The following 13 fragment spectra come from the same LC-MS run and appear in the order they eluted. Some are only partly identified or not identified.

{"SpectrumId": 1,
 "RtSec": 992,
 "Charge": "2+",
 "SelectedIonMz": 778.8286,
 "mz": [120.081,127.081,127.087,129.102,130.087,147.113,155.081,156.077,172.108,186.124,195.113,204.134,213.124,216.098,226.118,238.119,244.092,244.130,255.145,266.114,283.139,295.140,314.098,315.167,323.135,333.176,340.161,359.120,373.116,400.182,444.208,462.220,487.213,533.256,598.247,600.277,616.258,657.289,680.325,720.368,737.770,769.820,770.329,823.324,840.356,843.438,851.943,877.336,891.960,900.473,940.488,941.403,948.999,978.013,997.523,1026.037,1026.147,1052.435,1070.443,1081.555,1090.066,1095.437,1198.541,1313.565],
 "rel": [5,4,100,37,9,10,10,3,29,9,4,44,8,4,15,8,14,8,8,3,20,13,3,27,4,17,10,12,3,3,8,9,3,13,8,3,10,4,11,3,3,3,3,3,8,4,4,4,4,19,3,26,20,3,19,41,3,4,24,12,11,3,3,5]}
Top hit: [Carbamidomethyl]-ADDKETC[Carbamidomethyl]FAEEGK
Assignment confidence: 70%
Could also be: none in contention
Ion assignments:
120.081  imm(F)
129.102  y1-H2O
130.087  y1-NH3
147.113  y1
186.124  y2-H2O
204.134  y2
216.098  a2
244.092  b2
315.167  y3-H2O
333.176  y3
359.120  b3
444.208  y4-H2O
462.220  y4
487.213  b4
533.256  y5
598.247  b5-H2O
616.258  b5
657.289  y11++
680.325  y6
769.820  precursor-H2O++
823.324  y7-NH3
840.356  y7
877.336  b7
941.403  y8
1052.435  y9-H2O
1070.443  y9
1095.437  b9
1198.541  y10
1313.565  y11

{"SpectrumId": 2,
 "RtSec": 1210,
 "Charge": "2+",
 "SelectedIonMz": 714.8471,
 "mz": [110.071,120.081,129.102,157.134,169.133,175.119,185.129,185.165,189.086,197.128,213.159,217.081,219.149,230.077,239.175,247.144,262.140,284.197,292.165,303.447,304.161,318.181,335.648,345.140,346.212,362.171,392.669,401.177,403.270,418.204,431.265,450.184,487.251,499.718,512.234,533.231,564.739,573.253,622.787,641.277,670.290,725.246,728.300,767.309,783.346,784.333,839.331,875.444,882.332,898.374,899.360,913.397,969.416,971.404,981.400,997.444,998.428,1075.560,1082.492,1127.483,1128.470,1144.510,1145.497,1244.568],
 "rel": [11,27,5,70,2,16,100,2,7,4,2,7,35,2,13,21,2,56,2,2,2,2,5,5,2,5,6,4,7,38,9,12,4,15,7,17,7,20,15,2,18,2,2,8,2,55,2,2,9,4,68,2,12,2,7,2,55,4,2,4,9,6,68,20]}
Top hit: ALVFVDNHDNQ[Deamidated]R
Assignment confidence: 99%
Could also be: none in contention
Molecular formula: C61H93N19O21 | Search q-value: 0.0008
Ion assignments:
110.071  imm(H)
120.081  imm(F)
157.134  a2
175.119  y1
185.129  b2
185.165  internal LV-CO
213.159  internal LV
219.149  internal VF-CO
230.077  internal DN
247.144  internal VF
284.197  b3
304.161  y2
346.212  internal VFV
362.171  internal FVD
392.669  y6++
401.177  y3-NH3
403.270  a4
418.204  y3
431.265  b4
450.184  y7++
499.718  y8++
533.231  y4
564.739  y9-NH3++
573.253  y9++
622.787  y10++
670.290  y5
767.309  y6-NH3
784.333  y6
882.332  y7-NH3
899.360  y7
981.400  y8-NH3
998.428  y8
1127.483  y9-H2O
1128.470  y9-NH3
1145.497  y9
1244.568  y10

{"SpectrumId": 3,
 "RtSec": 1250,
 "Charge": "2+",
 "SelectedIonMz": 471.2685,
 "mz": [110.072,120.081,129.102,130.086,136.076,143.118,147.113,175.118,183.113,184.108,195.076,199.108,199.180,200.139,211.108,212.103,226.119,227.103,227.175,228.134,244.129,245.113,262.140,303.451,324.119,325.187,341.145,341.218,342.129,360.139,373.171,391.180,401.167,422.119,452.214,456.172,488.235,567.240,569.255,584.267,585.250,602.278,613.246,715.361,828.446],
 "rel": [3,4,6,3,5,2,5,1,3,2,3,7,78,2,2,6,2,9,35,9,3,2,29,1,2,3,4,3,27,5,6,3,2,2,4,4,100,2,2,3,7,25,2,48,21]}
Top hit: ILLNPQ[Deamidated]DK
Assignment confidence: 99%
Could also be: none in contention
Molecular formula: C42H72N10O14 | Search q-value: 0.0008
Ion assignments:
129.102  y1-H2O
130.086  y1-NH3
147.113  y1
184.108  internal NP-CO
199.108  internal PQ[Deamidated]-CO
199.180  a2
200.139  internal LN-CO
212.103  internal NP
227.103  internal PQ[Deamidated]
227.175  b2
228.134  internal LN
244.129  y2-H2O
245.113  y2-NH3
262.140  y2
325.187  internal LNP
341.145  internal NPQ[Deamidated]
341.218  internal LLN
342.129  internal PQ[Deamidated]D
373.171  y3-H2O
391.180  y3
456.172  internal NPQ[Deamidated]D
488.235  y4
584.267  y5-H2O
585.250  y5-NH3
602.278  y5
715.361  y6
828.446  y7

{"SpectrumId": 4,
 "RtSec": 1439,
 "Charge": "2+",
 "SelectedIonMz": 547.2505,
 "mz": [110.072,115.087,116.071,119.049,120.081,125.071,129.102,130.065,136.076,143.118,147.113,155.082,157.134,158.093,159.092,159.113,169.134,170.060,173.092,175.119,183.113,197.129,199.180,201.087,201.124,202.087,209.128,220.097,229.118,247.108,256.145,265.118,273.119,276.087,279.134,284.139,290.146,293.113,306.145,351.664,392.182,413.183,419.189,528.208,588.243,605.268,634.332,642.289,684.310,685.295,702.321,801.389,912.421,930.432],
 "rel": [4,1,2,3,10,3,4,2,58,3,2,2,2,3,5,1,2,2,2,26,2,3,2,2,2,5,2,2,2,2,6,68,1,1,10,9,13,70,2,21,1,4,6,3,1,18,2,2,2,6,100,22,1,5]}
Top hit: YEVPWEDR
Assignment confidence: 99%
Could also be: none in contention
Molecular formula: C50H68N12O16 | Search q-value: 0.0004
Ion assignments:
136.076  imm(Y)
158.093  y1-NH3
159.092  imm(W)
169.134  internal VP-CO
175.119  y1
197.129  internal VP
201.124  internal EV-CO
229.118  internal EV
256.145  internal PW-CO
265.118  a2
273.119  y2-NH3
284.139  internal PW
290.146  y2
293.113  b2
351.664  y5++
392.182  b3
413.183  internal PWE
419.189  y3
528.208  internal PWED
588.243  y4-NH3
605.268  y4
684.310  y5-H2O
685.295  y5-NH3
702.321  y5
801.389  y6
912.421  y7-H2O
930.432  y7

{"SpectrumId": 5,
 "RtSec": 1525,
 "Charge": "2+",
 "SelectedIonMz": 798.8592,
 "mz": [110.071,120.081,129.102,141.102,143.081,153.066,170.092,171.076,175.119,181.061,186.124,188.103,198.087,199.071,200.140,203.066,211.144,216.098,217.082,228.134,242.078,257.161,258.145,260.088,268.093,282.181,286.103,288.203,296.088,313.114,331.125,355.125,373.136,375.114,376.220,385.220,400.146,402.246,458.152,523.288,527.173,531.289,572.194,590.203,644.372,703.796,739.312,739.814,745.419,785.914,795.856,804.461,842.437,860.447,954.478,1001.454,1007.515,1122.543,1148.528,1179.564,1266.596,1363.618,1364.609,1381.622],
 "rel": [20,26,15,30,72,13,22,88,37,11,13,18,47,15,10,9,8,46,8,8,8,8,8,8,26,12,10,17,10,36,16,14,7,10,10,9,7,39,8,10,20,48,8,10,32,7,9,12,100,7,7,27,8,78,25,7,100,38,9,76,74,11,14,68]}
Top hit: [Carbamidomethyl]-GTDSGDFDTLENLR
Assignment confidence: 70%
Could also be: none in contention
Ion assignments:
120.081  imm(F)
175.119  y1
188.103  a2
198.087  b2-H2O
199.071  internal TD-H2O
200.140  internal NL-CO
203.066  internal DS
216.098  b2
217.082  internal TD
228.134  internal NL
242.078  internal DSG-H2O
260.088  internal DSG
288.203  y2
313.114  b3-H2O
331.125  b3
375.114  internal DSGD
385.220  y3-NH3
400.146  b4-H2O
402.246  y3
531.289  y4
572.194  b6-H2O
590.203  b6
644.372  y5
745.419  y6
842.437  y7-H2O
860.447  y7
1007.515  y8
1122.543  y9
1179.564  y10
1266.596  y11
1363.618  y12-H2O
1381.622  y12

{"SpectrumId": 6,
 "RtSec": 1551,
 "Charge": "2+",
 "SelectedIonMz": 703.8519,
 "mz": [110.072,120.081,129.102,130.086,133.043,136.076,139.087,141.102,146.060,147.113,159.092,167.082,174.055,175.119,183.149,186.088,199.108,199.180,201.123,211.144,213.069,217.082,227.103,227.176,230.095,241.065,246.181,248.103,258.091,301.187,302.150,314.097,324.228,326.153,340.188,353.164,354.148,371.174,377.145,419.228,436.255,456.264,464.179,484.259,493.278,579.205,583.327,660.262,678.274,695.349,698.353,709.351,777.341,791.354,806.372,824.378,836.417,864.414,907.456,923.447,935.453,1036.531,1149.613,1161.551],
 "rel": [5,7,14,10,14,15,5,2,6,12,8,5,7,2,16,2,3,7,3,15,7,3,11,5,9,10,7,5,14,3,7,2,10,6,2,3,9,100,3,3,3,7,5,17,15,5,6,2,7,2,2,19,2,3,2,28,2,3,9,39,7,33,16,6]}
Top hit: C[Carbamidomethyl]PLLVDSEGW[Trp->Kynurenin]VK
Assignment confidence: 90%
Could also be: none in contention
Molecular formula: C62H99N15O20S | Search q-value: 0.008
Ion assignments:
129.102  y1-H2O
130.086  y1-NH3
133.043  a1
147.113  y1
159.092  imm(W)
183.149  internal PL-CO
199.180  internal LL-CO
211.144  internal PL
217.082  internal SE
227.176  internal LL
230.095  a2
246.181  y2
248.103  internal GW[Trp->Kynurenin]
258.091  b2
324.228  internal PLL
353.164  b3-H2O
371.174  b3
377.145  internal EGW[Trp->Kynurenin]
419.228  y3-NH3
436.255  y3
456.264  a4
464.179  internal SEGW[Trp->Kynurenin]
484.259  b4
493.278  y4
583.327  b5
698.353  b6
709.351  y6
806.372  y7-H2O
824.378  y7
923.447  y8
1036.531  y9
1149.613  y10

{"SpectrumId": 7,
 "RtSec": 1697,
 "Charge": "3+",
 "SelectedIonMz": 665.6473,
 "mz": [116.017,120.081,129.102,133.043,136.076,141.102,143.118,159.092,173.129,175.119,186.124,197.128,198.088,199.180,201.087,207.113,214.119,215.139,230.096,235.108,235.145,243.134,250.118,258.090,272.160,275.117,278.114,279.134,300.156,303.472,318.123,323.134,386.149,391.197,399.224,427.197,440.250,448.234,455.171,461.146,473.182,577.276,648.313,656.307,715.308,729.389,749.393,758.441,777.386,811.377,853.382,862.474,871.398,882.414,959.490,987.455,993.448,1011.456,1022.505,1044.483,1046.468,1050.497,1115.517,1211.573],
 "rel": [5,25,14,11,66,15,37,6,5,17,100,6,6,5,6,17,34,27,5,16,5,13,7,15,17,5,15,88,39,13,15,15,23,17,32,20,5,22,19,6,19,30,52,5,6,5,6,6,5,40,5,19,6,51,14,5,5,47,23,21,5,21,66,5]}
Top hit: [Carbamidomethyl]-LEVPC[Carbamidomethyl]QSLEAYAELC[Carbamidomethyl]R
Assignment confidence: 65%
Could also be: LE[Carbamidomethyl]VPC[Carbamidomethyl]QSLEAYAELC[Carbamidomethyl]R, probability 5%
Same sequence; the site is what is uncertain.
Ion assignments for the first candidate:
133.043  imm(C(cam))
136.076  imm(Y)
143.118  a1
175.119  y1
272.160  a2
300.156  b2
318.123  y2-NH3
386.149  internal PC[Carbamidomethyl]Q
399.224  b3
448.234  y3
473.182  internal PC[Carbamidomethyl]QS
577.276  y4
648.313  y5
656.307  b5
715.308  internal PC[Carbamidomethyl]QSLE
811.377  y6
853.382  b7-H2O
871.398  b7
882.414  y7
993.448  y8-H2O
1011.456  y8
1211.573  y10

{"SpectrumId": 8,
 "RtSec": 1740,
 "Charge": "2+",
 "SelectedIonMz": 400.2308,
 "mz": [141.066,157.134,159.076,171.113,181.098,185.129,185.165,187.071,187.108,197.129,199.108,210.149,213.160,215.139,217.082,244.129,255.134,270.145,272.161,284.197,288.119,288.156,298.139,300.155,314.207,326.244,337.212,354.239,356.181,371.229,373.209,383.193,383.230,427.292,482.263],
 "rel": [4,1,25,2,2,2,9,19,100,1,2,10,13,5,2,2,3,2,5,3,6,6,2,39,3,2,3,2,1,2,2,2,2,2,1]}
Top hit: DALVLTPA
Assignment confidence: 90%
Could also be: none in contention
Molecular formula: C36H62N8O12 | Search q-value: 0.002
Ion assignments:
157.134  internal AL-CO
159.076  a2
171.113  internal TP-CO
181.098  internal TP-H2O
185.129  internal AL
185.165  internal LV-CO
187.071  b2
187.108  y2
197.129  internal LT-H2O
199.108  internal TP
213.160  internal LV
215.139  internal LT
270.145  y3-H2O
272.161  a3
284.197  internal ALV
288.156  y3
300.155  b3
314.207  internal VLT
326.244  internal LVL
383.230  y4-H2O
427.292  internal LVLT

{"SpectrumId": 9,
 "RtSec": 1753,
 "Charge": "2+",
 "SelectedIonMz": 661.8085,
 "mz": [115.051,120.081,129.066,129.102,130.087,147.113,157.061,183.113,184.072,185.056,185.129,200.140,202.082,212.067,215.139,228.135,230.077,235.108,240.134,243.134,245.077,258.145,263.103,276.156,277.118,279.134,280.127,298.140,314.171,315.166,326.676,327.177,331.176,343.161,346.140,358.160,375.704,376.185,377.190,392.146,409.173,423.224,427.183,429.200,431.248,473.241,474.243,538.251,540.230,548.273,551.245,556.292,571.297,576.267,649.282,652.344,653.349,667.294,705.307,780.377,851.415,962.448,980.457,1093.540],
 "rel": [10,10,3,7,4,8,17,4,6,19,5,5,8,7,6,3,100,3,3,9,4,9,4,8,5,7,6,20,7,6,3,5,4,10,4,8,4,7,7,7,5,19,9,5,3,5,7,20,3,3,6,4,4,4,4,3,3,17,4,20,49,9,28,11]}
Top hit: NN[Deamidated]LEALEDFEK
Assignment confidence: 60%
Could also be: N[Deamidated]NLEALEDFEK, probability 40%
Same sequence; the site is what is uncertain.
Ion assignments for the first candidate:
120.081  imm(F)
129.102  y1-H2O
130.087  y1-NH3
147.113  y1
185.129  internal AL
202.082  a2
212.067  b2-H2O
215.139  internal LE-CO
230.077  b2
235.108  internal DF-CO
243.134  internal LE
245.077  internal ED
258.145  y2-H2O
263.103  internal DF
276.156  y2
277.118  internal FE
314.171  internal LEA
315.166  a3
343.161  b3
358.160  internal N[Deamidated]LE
392.146  internal EDF
423.224  y3
429.200  internal N[Deamidated]LEA
538.251  y4
649.282  y5-H2O
667.294  y5
780.377  y6
851.415  y7
962.448  y8-H2O
980.457  y8
1093.540  y9

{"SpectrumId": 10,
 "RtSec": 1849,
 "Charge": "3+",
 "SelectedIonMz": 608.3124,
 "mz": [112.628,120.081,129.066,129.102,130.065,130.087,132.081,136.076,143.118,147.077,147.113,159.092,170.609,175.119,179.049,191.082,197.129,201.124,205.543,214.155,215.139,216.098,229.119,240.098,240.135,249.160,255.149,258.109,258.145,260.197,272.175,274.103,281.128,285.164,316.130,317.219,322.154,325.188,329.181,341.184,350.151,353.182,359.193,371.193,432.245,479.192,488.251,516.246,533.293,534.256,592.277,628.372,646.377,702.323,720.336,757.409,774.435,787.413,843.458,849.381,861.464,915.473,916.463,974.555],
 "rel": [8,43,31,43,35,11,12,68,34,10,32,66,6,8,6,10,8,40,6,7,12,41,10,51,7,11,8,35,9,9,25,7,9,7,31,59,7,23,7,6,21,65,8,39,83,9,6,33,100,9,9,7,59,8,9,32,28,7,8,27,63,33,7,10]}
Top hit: EQLYWELSQLTN[Deamidated]GIK
Assignment confidence: 99%
Could also be: none in contention
Molecular formula: C83H127N19O27 | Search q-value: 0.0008
Ion assignments:
129.102  y1-H2O
130.087  y1-NH3
136.076  imm(Y)
147.113  y1
159.092  imm(W)
197.129  internal LT-H2O
201.124  internal LS
215.139  internal LT
216.098  internal SQ
240.098  b2-H2O
258.109  b2
258.145  y5-H2O++
260.197  y2
274.103  internal TN[Deamidated]G
316.130  internal WE
317.219  y3
322.154  internal YW-CO
329.181  internal LSQ
350.151  internal YW
353.182  b3-H2O
371.193  b3
432.245  y4
479.192  internal YWE
516.246  b4-H2O
533.293  y5
534.256  b4
592.277  internal LYWE
628.372  y6-H2O
646.377  y6
702.323  b5-H2O
720.336  b5
757.409  y7-NH3
774.435  y7
843.458  y8-H2O
849.381  b6
861.464  y8
974.555  y9

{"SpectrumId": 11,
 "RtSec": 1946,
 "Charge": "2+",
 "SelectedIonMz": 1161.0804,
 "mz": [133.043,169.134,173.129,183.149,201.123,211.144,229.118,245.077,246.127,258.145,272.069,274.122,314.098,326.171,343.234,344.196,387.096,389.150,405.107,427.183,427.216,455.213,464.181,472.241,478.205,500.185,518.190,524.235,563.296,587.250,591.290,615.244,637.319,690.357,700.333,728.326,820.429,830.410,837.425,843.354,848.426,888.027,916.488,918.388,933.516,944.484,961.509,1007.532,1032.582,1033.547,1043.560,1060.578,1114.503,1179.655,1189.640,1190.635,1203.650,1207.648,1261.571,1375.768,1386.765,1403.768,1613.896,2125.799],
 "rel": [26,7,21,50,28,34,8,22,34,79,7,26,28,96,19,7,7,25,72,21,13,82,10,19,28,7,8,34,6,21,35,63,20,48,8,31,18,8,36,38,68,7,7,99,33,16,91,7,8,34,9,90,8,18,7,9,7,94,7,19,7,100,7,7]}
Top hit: SLGLPENHIVFPVPIDQ[Deamidated]C[Carbamidomethyl]IDG
Assignment confidence: 85%
Could also be: none in contention
Molecular formula: C104H161N25O33S | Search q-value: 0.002
Ion assignments:
133.043  imm(C(cam))
173.129  a2
201.123  b2
258.145  b3
326.171  internal PID
344.196  internal VFP
389.150  internal C[Carbamidomethyl]ID
405.107  internal DQ[Deamidated]C[Carbamidomethyl]
455.213  internal PIDQ[Deamidated]
464.181  y4
478.205  internal PENH
518.190  internal IDQ[Deamidated]C[Carbamidomethyl]
591.290  internal PENHI
615.244  internal PIDQ[Deamidated]C[Carbamidomethyl]
690.357  internal PENHIV
728.326  internal PIDQ[Deamidated]C[Carbamidomethyl]I
820.429  a8
830.410  b8-H2O
848.426  b8
918.388  y8
933.516  a9
944.484  b9-NH3
961.509  b9
1032.582  a10
1043.560  b10-NH3
1060.578  b10
1114.503  y10
1179.655  a11
1189.640  b11-H2O
1190.635  b11-H2O 13C
1207.648  b11
1261.571  y11
1375.768  a13
1403.768  b13
1613.896  b15

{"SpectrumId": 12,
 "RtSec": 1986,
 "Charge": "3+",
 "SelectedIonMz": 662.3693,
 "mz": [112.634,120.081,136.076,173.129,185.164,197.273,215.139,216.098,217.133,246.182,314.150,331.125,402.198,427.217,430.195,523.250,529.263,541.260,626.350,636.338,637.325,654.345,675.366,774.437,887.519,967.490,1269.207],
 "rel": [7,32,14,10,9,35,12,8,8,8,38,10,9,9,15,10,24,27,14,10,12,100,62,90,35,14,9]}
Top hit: PTLDNIPFSLIVSQDVVK
Assignment confidence: 90%
Could also be: none in contention
Molecular formula: C91H149N21O28 | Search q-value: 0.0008
Ion assignments:
120.081  imm(F)
173.129  y3++
215.139  internal TL
216.098  internal SQ
246.182  y2
331.125  internal SQD
427.217  b4
430.195  internal VSQD
523.250  b5-H2O
541.260  b5
626.350  a6
636.338  b6-H2O
637.325  b6-NH3
654.345  b6
675.366  y6
774.437  y7
887.519  y8
967.490  b9-H2O

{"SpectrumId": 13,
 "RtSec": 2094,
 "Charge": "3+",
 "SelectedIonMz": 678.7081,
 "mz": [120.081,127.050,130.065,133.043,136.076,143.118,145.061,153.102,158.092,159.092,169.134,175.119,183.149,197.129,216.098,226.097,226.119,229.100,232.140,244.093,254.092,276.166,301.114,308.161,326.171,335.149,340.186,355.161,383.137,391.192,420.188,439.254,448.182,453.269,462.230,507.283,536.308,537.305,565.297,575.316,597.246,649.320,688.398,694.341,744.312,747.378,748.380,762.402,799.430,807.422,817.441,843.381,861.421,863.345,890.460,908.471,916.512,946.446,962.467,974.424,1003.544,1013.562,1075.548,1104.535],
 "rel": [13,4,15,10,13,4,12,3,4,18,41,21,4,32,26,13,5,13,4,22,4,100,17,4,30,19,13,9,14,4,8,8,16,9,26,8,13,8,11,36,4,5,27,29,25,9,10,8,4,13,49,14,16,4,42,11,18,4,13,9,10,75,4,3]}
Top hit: [Carbamidomethyl]-APEPLELTLPVELLADTR
Assignment confidence: 70%
Could also be: none in contention
Ion assignments:
158.092  y1-NH3
169.134  internal PV-CO
175.119  y1
197.129  internal PV
226.119  b2
276.166  y2
308.161  internal PVE-H2O
326.171  internal PVE
340.186  internal EPL
355.161  b3
391.192  y3
439.254  internal LPVE
453.269  internal PLEL
462.230  y4
507.283  y9++
537.305  a5
565.297  b5
575.316  y5
688.398  y6
694.341  b6
799.430  y7-H2O
807.422  b7
817.441  y7
890.460  b8-H2O
908.471  b8
916.512  y8
1003.544  b9-H2O
1013.562  y9

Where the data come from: The analysed material came from Homo sapiens. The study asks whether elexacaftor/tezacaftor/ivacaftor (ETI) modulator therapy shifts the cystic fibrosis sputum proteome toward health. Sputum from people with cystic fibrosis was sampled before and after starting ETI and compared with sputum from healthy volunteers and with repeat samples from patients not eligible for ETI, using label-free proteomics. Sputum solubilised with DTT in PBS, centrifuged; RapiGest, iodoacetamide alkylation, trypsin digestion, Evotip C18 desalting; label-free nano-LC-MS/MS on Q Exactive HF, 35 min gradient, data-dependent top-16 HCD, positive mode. Sample details: material: sputum. The peptides result from digestion with trypsin. The peptides were measured on Q Exactive HF.